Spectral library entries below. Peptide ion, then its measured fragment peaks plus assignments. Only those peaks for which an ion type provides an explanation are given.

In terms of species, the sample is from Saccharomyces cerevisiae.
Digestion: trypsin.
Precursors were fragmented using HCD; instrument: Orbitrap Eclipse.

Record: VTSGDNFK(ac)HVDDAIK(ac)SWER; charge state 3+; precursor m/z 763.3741
173.13  0.60 [a2]
175.12  0.28 [y1]
183.11  0.18 [b2-H2O]
201.12  0.35 [b2]
270.15  0.08 [b3-H2O]
290.19  0.08 [internal FK(ac)-CO]
304.16  0.09 [y2]
318.18  0.08 [internal FK(ac)]
490.24  0.16 [y3]
577.27  0.61 [y4]
699.35  0.25 [y11(2+)]
747.38  0.72 [y5]
784.40  0.20 [y12(2+)]
860.46  0.23 [y6]
891.43  0.06 [b8]
914.95  0.20 [y14(2+)]
931.50  0.38 [y7]
972.47  0.09 [y15(2+)]
1000.98  0.32 [y16(2+)]
1001.48  0.43 [y16(2+) 13C]
1028.49  0.06 [b9]
1035.49  0.15 [y17-H2O(2+)]
1035.99  0.21 [y17-NH3(2+)]
1044.49  1.00 [y17(2+)]
1046.53  0.25 [y8]
1086.01  0.07 [y18-H2O(2+)]
1086.51  0.14 [y18-NH3(2+)]
1095.02  0.40 [y18(2+)]
1161.55  0.70 [y9]
1260.62  0.62 [y10]
1397.68  0.77 [y11]
1567.79  0.13 [y12]
Probability correct: 90%